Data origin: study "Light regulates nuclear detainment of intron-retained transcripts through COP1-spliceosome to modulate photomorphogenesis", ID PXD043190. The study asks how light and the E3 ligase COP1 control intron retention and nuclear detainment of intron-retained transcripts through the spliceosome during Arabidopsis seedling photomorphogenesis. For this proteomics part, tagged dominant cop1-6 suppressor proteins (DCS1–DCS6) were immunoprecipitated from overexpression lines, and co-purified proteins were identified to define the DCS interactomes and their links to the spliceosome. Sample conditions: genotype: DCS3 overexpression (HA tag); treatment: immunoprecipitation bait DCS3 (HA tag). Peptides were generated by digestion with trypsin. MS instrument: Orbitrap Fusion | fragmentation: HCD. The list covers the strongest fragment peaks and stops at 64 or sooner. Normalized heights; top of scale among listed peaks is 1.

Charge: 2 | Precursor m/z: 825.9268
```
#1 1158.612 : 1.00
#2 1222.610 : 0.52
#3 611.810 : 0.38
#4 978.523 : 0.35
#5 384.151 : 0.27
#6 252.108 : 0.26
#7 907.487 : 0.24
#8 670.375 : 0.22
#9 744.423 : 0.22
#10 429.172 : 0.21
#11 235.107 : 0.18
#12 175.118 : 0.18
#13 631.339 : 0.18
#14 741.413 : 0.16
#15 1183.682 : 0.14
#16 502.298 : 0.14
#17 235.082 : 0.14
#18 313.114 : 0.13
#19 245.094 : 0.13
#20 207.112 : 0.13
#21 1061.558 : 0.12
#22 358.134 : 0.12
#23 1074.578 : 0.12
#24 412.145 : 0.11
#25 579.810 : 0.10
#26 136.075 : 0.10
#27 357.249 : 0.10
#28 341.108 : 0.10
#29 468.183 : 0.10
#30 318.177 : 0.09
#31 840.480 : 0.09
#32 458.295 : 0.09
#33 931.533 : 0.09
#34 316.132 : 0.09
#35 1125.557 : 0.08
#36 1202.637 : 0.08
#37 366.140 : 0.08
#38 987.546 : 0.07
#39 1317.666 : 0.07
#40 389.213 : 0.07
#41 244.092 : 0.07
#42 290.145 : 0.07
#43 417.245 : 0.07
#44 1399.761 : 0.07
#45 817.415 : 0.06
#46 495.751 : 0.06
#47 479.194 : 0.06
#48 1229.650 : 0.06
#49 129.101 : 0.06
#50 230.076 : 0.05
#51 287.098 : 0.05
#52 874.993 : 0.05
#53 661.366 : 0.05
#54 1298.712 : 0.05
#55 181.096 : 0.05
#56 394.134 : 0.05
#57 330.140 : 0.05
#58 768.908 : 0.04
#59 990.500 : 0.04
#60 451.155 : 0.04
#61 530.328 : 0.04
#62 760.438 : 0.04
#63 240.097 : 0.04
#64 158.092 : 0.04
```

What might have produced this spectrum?
NHTDPNIVVMLVGNK
Certainty: highly likely, 90%
Next best: nothing close

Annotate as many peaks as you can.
[(318.177, "y3"), (417.245, "y4"), (530.328, "y5"), (661.366, "y6"), (760.438, "y7"), (1183.682, "y11"), (1298.712, "y12"), (1399.761, "y13"), (768.908, "y14++"), (252.108, "b2"), (468.183, "b4"), (990.500, "b9"), (495.751, "b9++"), (129.101, "y1-H2O"), (235.082, "b2-NH3"), (451.155, "b4-NH3"), (817.415, "p-NH3++")]

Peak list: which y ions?
y3, y4, y5, y6, y7, y11, y12, y13 and y14.

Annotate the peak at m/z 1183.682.
The peak at m/z 1183.682 is assigned to y11, which represents the last 11 residues (PNIVVMLVGNK), charge 1+.

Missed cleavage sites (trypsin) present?
There are none.